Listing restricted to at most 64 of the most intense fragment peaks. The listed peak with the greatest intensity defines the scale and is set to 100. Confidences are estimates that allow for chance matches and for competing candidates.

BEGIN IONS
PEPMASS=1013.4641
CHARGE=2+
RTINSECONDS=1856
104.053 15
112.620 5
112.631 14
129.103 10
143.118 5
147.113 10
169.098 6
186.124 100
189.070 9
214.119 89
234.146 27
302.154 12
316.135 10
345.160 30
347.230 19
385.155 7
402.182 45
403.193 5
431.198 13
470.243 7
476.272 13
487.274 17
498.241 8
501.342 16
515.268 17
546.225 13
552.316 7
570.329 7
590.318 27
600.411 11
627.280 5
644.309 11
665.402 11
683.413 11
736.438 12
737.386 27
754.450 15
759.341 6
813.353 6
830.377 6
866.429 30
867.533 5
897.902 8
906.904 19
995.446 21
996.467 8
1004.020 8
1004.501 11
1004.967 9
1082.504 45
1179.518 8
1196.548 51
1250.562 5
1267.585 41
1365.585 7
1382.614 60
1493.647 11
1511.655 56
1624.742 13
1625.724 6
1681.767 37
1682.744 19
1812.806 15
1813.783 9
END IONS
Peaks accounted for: y1 +K 147.113 | y2 +S 234.146 | y3 +L 347.230 | y4 +E 476.272 | y5 +N 590.318 | y6 +F 737.386 | y7 +E 866.429 | y9 +SE 1082.504 | y10 +N 1196.548 | y11 +A 1267.585 | y12 +D 1382.614 | y13 +E 1511.655 | y14 +L 1624.742 | y15 +G 1681.767 | y16 +M 1812.806 | y16^2 906.904 | b2 +NV 214.119 | b3 +M 345.160 | b4 +G 402.182 | b5 +L 515.268 | b6 +E 644.309 | b7 +D 759.341 | b8 +A 830.377 | y1-H2O 129.103 | y10-NH3 1179.518 | y11-NH3 1250.562 | y12-NH3 1365.585 | y13-H2O 1493.647 | y16-H2O^2 897.902 | b4-NH3 385.155 | b5-NH3 498.241 | b6-NH3 627.280 | b8-NH3 813.353 | a2 186.124 | a5 487.274 | int MG 189.070 | int MGL 302.154 | int MGLE 431.198 | M immonium 104.053
Interpretation: NVMGLEDANSEEFNELSK
Estimated confidence: very high, 99%
Close rivals: none close
Elemental formula: C84H132N22O34S
Monoisotopic mass: 2024.8997 Da
Error: +6.9 ppm
Bond coverage: 15 of 17
Source protein: CTP synthase (pyrG, Q72BL2)
Position in protein: 394-411
Species: Nitratidesulfovibrio vulgaris
Observed mass: 2024.914 Da

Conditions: Organisms in this study: Nitratidesulfovibrio vulgaris str. Hildenborough and Methanococcus maripaludis S2. The sample: material: whole cells; medium: CCMA medium, anaerobic, 37 °C; time: stationary phase. The proteins had been digested by trypsin. Mass spectrometer Orbitrap Exploris 480, fragmentation HCD.